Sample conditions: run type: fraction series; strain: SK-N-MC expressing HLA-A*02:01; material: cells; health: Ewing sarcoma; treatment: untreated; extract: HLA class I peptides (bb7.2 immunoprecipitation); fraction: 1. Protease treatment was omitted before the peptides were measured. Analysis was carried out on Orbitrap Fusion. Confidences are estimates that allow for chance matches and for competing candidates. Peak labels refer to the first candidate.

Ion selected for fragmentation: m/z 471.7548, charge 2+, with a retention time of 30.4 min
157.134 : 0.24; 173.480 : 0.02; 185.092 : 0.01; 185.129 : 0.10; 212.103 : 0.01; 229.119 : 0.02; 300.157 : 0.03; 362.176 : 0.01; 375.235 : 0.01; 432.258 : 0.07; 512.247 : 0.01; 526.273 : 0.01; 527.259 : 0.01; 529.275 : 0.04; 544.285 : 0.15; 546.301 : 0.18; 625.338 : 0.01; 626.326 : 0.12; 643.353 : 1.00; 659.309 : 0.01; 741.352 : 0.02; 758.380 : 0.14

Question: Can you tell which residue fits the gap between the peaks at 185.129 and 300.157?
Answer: A difference of 115.028 is observed; it matches aspartate (D), residue mass 115.027.

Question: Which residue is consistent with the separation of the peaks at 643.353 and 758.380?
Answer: The residue mass of aspartate (D) is 115.027, which matches the gap of 115.027.

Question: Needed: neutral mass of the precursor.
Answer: Neutral mass = 2 × (m/z − 1.00728) = 941.495 Da.

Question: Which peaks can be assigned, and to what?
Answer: 375.235 (y3) | 432.258 (y4) | 546.301 (y5) | 643.353 (y6) | 758.380 (y7) | 185.129 (b2) | 300.157 (b3) | 529.275 (y5-NH3) | 625.338 (y6-H2O) | 626.326 (y6-NH3) | 741.352 (y7-NH3) | 157.134 (a2) | 212.103 (PN internal) | 229.119 (LD internal) | 526.273 (PNGTR internal)

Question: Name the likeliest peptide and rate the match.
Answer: ALDPNGTRV (confidence 99%)

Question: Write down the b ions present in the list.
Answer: b2 and b3.